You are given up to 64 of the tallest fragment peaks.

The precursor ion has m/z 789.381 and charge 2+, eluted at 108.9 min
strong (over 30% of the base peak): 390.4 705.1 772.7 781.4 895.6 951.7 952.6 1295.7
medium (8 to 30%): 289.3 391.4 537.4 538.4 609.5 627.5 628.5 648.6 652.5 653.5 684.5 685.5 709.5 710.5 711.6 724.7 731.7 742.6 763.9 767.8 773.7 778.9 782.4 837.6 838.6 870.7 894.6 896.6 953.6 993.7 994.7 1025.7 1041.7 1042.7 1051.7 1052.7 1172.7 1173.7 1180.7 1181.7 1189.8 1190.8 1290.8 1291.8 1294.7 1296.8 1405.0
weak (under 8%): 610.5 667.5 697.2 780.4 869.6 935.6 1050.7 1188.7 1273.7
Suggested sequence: GLIDEVNQD[Carbamidomethyl]FTNR
Estimated confidence: 70%
Next best: GLIDE[Carbamidomethyl]VNQDFTNR, probability 10%; GLID[Carbamidomethyl]EVNQDFTNR, probability 10%
Taxon: Homo sapiens
Neutral mass: 1576.747 Da
Explained peaks for the first candidate:
289.3 y2
390.4 y3
537.4 y4
709.5 y5
837.6 y6
951.7 y7
1050.7 y8
1294.7 y10
627.5 b6
869.6 b8
1041.7 b9
1188.7 b10
609.5 b6-H2O
780.4 precursor-H2O²⁺
391.4 y3 13C

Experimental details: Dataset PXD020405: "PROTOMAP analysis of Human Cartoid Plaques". Organism(s): Homo sapiens. Conditions of this sample: material: carotid atherosclerotic plaque tissue; clinical group: carotid atherosclerosis; method: SDS-PAGE in-gel tryptic digest, label-free LC-MS/MS; fraction: gel band 1. The proteins had been digested by trypsin. Fragmentation = CID. Low-resolution MS/MS; allow 0.5 m/z on fragment masses.